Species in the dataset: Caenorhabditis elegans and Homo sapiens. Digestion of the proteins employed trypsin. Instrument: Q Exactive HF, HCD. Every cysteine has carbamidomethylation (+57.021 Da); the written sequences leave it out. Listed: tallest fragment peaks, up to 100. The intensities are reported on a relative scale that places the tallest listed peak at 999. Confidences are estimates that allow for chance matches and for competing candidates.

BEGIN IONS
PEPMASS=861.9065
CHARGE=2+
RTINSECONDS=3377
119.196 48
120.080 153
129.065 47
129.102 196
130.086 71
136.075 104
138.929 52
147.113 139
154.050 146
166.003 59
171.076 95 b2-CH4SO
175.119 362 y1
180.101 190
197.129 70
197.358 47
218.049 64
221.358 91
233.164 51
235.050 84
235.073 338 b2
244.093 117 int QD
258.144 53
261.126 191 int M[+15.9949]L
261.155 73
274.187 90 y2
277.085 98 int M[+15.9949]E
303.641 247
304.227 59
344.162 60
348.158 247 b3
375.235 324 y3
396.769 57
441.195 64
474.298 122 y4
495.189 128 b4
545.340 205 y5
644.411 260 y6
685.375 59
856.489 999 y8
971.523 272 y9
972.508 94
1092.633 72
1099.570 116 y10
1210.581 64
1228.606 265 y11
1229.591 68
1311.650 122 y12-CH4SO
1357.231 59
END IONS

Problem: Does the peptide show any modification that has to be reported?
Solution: Yes; oxidation on M2 and oxidation on M4.

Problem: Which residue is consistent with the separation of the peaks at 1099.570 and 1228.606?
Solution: Peak-to-peak difference 129.036; matches glutamate (E), residue mass 129.043.

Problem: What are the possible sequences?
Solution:
1) SM[+15.9949]LM[+15.9949]EQDPDVAVTVR, near certain, 99%

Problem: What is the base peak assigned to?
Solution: Ion y8 is the peak at m/z 856.489: the last 8 residues (PDVAVTVR), charge 1+.

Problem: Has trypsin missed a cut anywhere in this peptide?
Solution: No, none.

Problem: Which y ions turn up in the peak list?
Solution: y1, y2, y3, y4, y5, y6, y8, y9, y10 and y11.

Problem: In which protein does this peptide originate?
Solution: Nucleolar complex protein 3 homolog (NOC3L, Q8WTT2, Homo sapiens), residues 241 to 255.